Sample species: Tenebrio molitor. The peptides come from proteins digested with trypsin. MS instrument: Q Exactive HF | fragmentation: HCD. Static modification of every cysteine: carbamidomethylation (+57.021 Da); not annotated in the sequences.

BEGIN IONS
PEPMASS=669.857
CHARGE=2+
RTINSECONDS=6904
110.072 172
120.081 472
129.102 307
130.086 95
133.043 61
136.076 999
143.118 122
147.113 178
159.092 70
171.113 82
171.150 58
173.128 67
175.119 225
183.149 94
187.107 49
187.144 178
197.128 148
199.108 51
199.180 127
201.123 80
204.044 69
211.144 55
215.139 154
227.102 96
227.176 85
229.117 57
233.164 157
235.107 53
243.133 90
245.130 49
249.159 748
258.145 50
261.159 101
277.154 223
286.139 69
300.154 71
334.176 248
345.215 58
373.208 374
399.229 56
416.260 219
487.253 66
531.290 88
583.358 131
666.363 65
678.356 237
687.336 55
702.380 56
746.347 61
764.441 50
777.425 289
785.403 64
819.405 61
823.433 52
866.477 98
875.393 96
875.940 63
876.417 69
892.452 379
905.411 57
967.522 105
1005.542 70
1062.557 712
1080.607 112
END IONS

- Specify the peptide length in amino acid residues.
  It contains 11 residues.

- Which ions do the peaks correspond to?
  175.119 [y1], 416.260 [y3], 531.290 [y4], 678.356 [y5], 777.425 [y6], 892.452 [y7], 1005.542 [y8], 1062.557 [y9], 277.154 [b2], 334.176 [b3], 249.159 [a2], 143.118 [int. LG-CO], 171.113 [int. LG], 201.123 [int. LD-CO], 229.117 [int. LD], 286.139 [int. GLD], 120.081 [imm. F], 136.076 [imm. Y]

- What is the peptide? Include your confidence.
  YLGLDVFDQLR, probability 0.99